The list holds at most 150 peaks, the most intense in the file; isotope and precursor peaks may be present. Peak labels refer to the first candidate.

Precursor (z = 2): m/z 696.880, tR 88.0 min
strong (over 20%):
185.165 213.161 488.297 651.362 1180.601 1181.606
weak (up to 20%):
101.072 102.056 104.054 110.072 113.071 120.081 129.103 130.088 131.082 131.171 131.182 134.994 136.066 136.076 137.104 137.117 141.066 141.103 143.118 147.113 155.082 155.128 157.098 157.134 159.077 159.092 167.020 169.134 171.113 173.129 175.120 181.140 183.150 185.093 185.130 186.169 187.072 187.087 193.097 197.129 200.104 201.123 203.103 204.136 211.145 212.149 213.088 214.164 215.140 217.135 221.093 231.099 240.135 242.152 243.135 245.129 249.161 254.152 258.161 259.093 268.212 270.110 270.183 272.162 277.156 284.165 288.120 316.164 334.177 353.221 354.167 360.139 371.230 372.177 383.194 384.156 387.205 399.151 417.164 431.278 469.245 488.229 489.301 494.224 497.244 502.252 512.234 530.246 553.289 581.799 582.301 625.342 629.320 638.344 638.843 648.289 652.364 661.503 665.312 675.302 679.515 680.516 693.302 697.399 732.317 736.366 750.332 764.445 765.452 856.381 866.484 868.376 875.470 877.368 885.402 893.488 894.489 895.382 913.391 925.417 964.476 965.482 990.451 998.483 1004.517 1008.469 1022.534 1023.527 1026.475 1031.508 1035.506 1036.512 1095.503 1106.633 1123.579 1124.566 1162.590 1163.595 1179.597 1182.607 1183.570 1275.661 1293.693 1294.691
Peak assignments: 185.165 a2, 1180.601 y10, 1181.606 y10 isotope, 213.161 b2, 488.297 y4, 651.362 y5, 893.488 y7, 764.445 y6, 136.076 immonium Y, 1022.534 y8, 155.128 y1, 268.212 y2, 137.117 y1-H2O, 431.278 y3, 894.489 y7 isotope, 1162.590 y10-H2O, 581.799 y10-H2O 2+, 1123.579 y9, 186.169 a2 isotope, 270.183 b3, 1293.693 y11, 1182.607 y10 2nd isotope, 1294.691 y11 isotope, 102.056 immonium E, 652.364 y5 isotope, 159.077 int GT, 171.113 int LG, 384.156 int YGY, 638.344 y11-H2O 2+, 1163.595 y10-H2O isotope, 417.164 int GTEE, 765.452 y6 isotope, 582.301 y10-H2O 2+ isotope, 489.301 y4 isotope, 254.152 int LGT-H2O, 270.110 int GTE-H2O, 215.140 int EL-CO, 213.088 int TE-H2O, 143.118 int LG-CO, 231.099 int TE, 372.177 int EEL, 497.244 int LYGY, 141.066 int GT-H2O, 259.093 int EE, 272.162 int LGT, 214.164 b2 isotope, 249.161 int LY-CO, 243.135 int EL, 875.470 y7-H2O, 629.320 b6, 638.843 y11-H2O 2+ isotope, 131.082 int GT-CO, 334.177 int LYG, 360.139 int TEE, 1004.517 y8-H2O, 203.103 int TE-CO, 353.221 b4-H2O, 288.120 int GTE, 277.156 int LY, 354.167 int EEL-H2O, 371.230 b4, 553.289 y9-H2O 2+, 221.093 int YG, 193.097 int YG-CO
Proposed sequence: VLGTEELYGYLK(+8) (confidence 99%)
Mods: a heavy SILAC label on K12
Elemental formula: C59[13C]6H101N11[15N]2O20
Intensity explained: 70%
Cleavages seen: 11 of 11
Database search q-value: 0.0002
Neutral mass: 1391.745 Da
Order not fixed by the main ion series: none

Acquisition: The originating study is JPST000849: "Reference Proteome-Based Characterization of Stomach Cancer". Derived from Homo sapiens. Recorded for this sample: strain: SNU-16; material: cells; health: stomach cancer; fraction: fraction 6. For digestion, trypsin was used. Recorded with HCD fragmentation (instrument: Q Exactive).